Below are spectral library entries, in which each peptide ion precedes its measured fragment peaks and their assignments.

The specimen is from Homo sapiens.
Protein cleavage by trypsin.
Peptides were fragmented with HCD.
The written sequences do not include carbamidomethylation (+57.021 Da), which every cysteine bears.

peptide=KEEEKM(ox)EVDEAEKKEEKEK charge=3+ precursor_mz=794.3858
mass: 222.123; relInt: 57
mass: 240.134; relInt: 580; ann: b(2)-H2O
mass: 245.074; relInt: 51; ann: internal DE
mass: 258.146; relInt: 329; ann: b(2)
mass: 276.155; relInt: 212; ann: y(2)
mass: 369.174; relInt: 52; ann: b(3)-H2O
mass: 386.240; relInt: 48; ann: y(3)-H2O
mass: 387.186; relInt: 164; ann: b(3)
mass: 404.249; relInt: 65; ann: y(3)
mass: 480.204; relInt: 48
mass: 498.218; relInt: 64; ann: b(4)-H2O
mass: 515.282; relInt: 78; ann: y(4)-H2O
mass: 516.228; relInt: 63; ann: b(4)
mass: 533.290; relInt: 86; ann: y(4)
mass: 559.806; relInt: 173; ann: y(9)^2
mass: 615.331; relInt: 52; ann: y(10)-H2O^2
mass: 615.814; relInt: 43; ann: y(10)-NH3^2
mass: 624.328; relInt: 196; ann: y(10)^2
mass: 626.315; relInt: 72; ann: b(5)-H2O
mass: 644.320; relInt: 90; ann: b(5)
mass: 662.338; relInt: 192; ann: y(5)
mass: 703.327; relInt: 49
mass: 707.836; relInt: 63
mass: 708.997; relInt: 61
mass: 718.338; relInt: 54
mass: 730.685; relInt: 134
mass: 745.687; relInt: 154
mass: 746.350; relInt: 154
mass: 751.680; relInt: 160; ann: y(18)^3
mass: 752.018; relInt: 301; ann: y(18)^3 13C
mass: 755.360; relInt: 78
mass: 761.050; relInt: 58
mass: 761.370; relInt: 65
mass: 767.040; relInt: 78
mass: 767.376; relInt: 210
mass: 771.344; relInt: 58
mass: 773.055; relInt: 898
mass: 777.376; relInt: 66
mass: 782.375; relInt: 149
mass: 785.844; relInt: 57
mass: 788.382; relInt: 1000; ann: parent-H2O^3
mass: 790.424; relInt: 209; ann: y(6)
mass: 829.392; relInt: 56
mass: 837.912; relInt: 62
mass: 869.408; relInt: 70; ann: y(14)^2
mass: 884.442; relInt: 61
mass: 914.448; relInt: 63
mass: 918.519; relInt: 86; ann: y(7)
mass: 925.415; relInt: 58
mass: 933.451; relInt: 52; ann: y(15)^2
mass: 948.456; relInt: 49
mass: 958.454; relInt: 64
mass: 998.492; relInt: 55
mass: 1012.968; relInt: 76
mass: 1031.002; relInt: 85
mass: 1053.993; relInt: 180; ann: y(17)-NH3^2
mass: 1062.484; relInt: 58; ann: y(17)^2
mass: 1063.001; relInt: 64
mass: 1086.528; relInt: 72
mass: 1095.528; relInt: 88
mass: 1119.026; relInt: 149
mass: 1127.007; relInt: 62; ann: y(18)^2
mass: 1400.628; relInt: 59
mass: 2093.928; relInt: 58
Probability: 99%

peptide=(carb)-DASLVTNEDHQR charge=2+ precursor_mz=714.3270
mass: 110.072; relInt: 63; ann: H immonium
mass: 136.076; relInt: 67
mass: 159.040; relInt: 67; ann: b(1)
mass: 173.129; relInt: 84; ann: internal SL-CO
mass: 174.088; relInt: 80
mass: 175.120; relInt: 164; ann: y(1)
mass: 182.082; relInt: 274
mass: 199.072; relInt: 52
mass: 201.123; relInt: 87; ann: internal SL
mass: 202.082; relInt: 429; ann: a(2)
mass: 230.078; relInt: 341; ann: b(2)
mass: 243.134; relInt: 174
mass: 256.092; relInt: 51
mass: 269.114; relInt: 155
mass: 281.087; relInt: 44
mass: 287.172; relInt: 56
mass: 288.175; relInt: 69
mass: 289.092; relInt: 44
mass: 291.095; relInt: 168
mass: 297.157; relInt: 161; ann: internal VTN-H2O
mass: 299.099; relInt: 777; ann: b(3)-H2O
mass: 299.141; relInt: 81
mass: 313.023; relInt: 62
mass: 315.167; relInt: 607; ann: internal VTN
mass: 317.111; relInt: 398; ann: b(3)
mass: 330.165; relInt: 87
mass: 358.172; relInt: 45
mass: 381.149; relInt: 80
mass: 384.186; relInt: 61
mass: 399.163; relInt: 46
mass: 399.402; relInt: 46
mass: 408.744; relInt: 45
mass: 409.403; relInt: 60
mass: 412.184; relInt: 642; ann: b(4)-H2O
mass: 423.261; relInt: 47
mass: 427.196; relInt: 56
mass: 428.189; relInt: 61
mass: 430.195; relInt: 165; ann: b(4)
mass: 440.238; relInt: 301; ann: y(3)
mass: 444.211; relInt: 205; ann: internal VTNE
mass: 445.210; relInt: 286
mass: 453.163; relInt: 156
mass: 454.159; relInt: 295
mass: 457.237; relInt: 50
mass: 488.318; relInt: 44
mass: 499.216; relInt: 49
mass: 514.229; relInt: 62
mass: 516.242; relInt: 56
mass: 544.282; relInt: 53
mass: 555.263; relInt: 91; ann: y(4)
mass: 570.294; relInt: 58
mass: 580.270; relInt: 65
mass: 597.303; relInt: 83
mass: 598.288; relInt: 169
mass: 603.344; relInt: 47
mass: 615.308; relInt: 57
mass: 684.312; relInt: 72; ann: y(5)
mass: 696.320; relInt: 89
mass: 697.348; relInt: 191
mass: 798.358; relInt: 280; ann: y(6)
mass: 899.400; relInt: 1000; ann: y(7)
mass: 998.469; relInt: 674; ann: y(8)
mass: 1111.548; relInt: 164; ann: y(9)
mass: 1198.595; relInt: 67; ann: y(10)
Probability: 90%

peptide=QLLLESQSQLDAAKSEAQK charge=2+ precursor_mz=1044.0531
mass: 147.112; relInt: 251; ann: y(1)
mass: 171.076; relInt: 317
mass: 175.119; relInt: 137
mass: 185.091; relInt: 83
mass: 196.144; relInt: 160
mass: 197.128; relInt: 316
mass: 199.180; relInt: 107; ann: internal LL-CO
mass: 214.155; relInt: 588; ann: a(2)
mass: 216.098; relInt: 260; ann: internal SQ
mass: 224.139; relInt: 148; ann: b(2)-H2O
mass: 225.122; relInt: 137; ann: b(2)-NH3
mass: 227.176; relInt: 230; ann: internal LL
mass: 242.149; relInt: 1000; ann: b(2)
mass: 243.132; relInt: 110; ann: internal LE
mass: 244.164; relInt: 104
mass: 258.145; relInt: 108; ann: y(2)-NH3
mass: 300.119; relInt: 405
mass: 311.171; relInt: 107
mass: 337.221; relInt: 193; ann: b(3)-H2O
mass: 338.207; relInt: 366; ann: b(3)-NH3
mass: 346.208; relInt: 400; ann: y(3)
mass: 355.233; relInt: 973; ann: b(3)
mass: 397.171; relInt: 395
mass: 423.296; relInt: 118
mass: 450.309; relInt: 96; ann: b(4)-H2O
mass: 451.292; relInt: 322; ann: b(4)-NH3
mass: 479.723; relInt: 120
mass: 481.241; relInt: 82
mass: 484.274; relInt: 104
mass: 509.239; relInt: 383
mass: 562.284; relInt: 511; ann: y(5)
mass: 579.351; relInt: 129; ann: b(5)-H2O
mass: 651.342; relInt: 253
mass: 679.341; relInt: 153
mass: 690.378; relInt: 359; ann: y(6)
mass: 728.336; relInt: 83
mass: 761.417; relInt: 254; ann: y(7)
mass: 795.366; relInt: 272
mass: 798.432; relInt: 250; ann: b(15)-NH3^2
mass: 801.383; relInt: 102; ann: y(15)-H2O^2
mass: 827.364; relInt: 334
mass: 832.452; relInt: 488; ann: y(8)
mass: 868.424; relInt: 91
mass: 894.445; relInt: 541
mass: 947.484; relInt: 281; ann: y(9)
mass: 958.436; relInt: 612
mass: 1035.553; relInt: 136; ann: parent-NH3^2
mass: 1060.556; relInt: 277; ann: y(10)
mass: 1061.572; relInt: 134
mass: 1181.535; relInt: 97
mass: 1182.512; relInt: 96
mass: 1193.548; relInt: 734
mass: 1194.581; relInt: 218
mass: 1237.629; relInt: 95; ann: b(11)-H2O
mass: 1257.547; relInt: 453
mass: 1275.657; relInt: 341; ann: y(12)
mass: 1473.708; relInt: 109; ann: y(14)-NH3
mass: 1490.734; relInt: 378; ann: y(14)
mass: 1491.742; relInt: 424; ann: y(14) 13C
mass: 1492.698; relInt: 146
mass: 1619.777; relInt: 121; ann: y(15)
mass: 1620.787; relInt: 273
mass: 1732.857; relInt: 130; ann: y(16)
mass: 2063.863; relInt: 92
Probability: 99%